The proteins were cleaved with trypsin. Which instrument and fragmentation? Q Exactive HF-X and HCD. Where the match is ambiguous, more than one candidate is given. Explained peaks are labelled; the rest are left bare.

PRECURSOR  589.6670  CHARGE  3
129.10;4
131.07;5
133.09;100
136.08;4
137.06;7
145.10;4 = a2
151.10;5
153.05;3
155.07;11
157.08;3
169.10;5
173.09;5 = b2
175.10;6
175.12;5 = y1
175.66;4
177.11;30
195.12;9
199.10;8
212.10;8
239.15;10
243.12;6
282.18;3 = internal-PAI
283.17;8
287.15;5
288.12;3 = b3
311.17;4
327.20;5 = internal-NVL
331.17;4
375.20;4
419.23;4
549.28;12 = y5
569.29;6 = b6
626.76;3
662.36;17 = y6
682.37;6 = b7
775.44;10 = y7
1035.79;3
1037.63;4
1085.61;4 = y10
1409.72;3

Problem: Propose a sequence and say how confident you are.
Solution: TADPAILPNVLICLASR [99%]

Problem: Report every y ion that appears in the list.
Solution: y1, y5, y6, y7 and y10.

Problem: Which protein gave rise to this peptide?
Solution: Schlafen family member 11 (SLFN11, Q7Z7L1), residues 872 to 888.

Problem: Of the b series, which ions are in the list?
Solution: b2, b3, b6 and b7.